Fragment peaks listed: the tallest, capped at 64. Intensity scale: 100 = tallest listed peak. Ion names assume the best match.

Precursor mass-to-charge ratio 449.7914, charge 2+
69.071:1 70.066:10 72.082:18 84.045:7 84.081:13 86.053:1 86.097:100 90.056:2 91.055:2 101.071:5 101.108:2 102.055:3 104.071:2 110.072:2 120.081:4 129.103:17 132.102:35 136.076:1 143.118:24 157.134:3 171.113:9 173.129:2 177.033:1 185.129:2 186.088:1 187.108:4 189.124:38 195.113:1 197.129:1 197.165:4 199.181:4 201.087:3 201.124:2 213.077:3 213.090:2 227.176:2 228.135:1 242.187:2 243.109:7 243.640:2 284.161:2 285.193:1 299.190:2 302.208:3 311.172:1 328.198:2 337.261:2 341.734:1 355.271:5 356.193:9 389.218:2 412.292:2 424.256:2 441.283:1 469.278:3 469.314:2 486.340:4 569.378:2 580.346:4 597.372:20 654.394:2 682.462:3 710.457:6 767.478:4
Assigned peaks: y1 +L (132.10), y2 +G (189.12), y3 +I (302.21), b2 +KL (242.19), b3 +L (355.27), b4 +G (412.29), b5 +G (469.31), b6 +Q (597.37), b6(2+) (299.19), b7 +I (710.46), b8 +G (767.48), y2-18 (171.11), b3-18 (337.26), b6-17 (580.35), a1 (101.11), a6 (569.38), a7 (682.46), internal-GQ (186.09), internal-LL-28 (199.18), internal-LL (227.18), internal-LGG (228.14), internal-GGQ (243.11), internal-LGGQ (356.19), immonium Q-17 (84.05), immonium K-17 (84.08), immonium L/I (86.10), immonium Q (101.07)
Possible identities: {"KLLGGQIGL": "high"}
PTMs: none
Formula: C41H75N11O11
Calculated monoisotopic mass: 897.5648 Da
Mass error: +3.9 ppm
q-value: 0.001
Precursor neutral mass: 897.568 Da
Order not shown by the fragments: K1-L2

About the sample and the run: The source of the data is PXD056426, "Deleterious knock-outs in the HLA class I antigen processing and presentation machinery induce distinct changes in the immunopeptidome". Sample origin: Homo sapiens. The spectra come from peptides that were not subjected to protease digestion. Spectra from Q Exactive HF, fragmentation method HCD.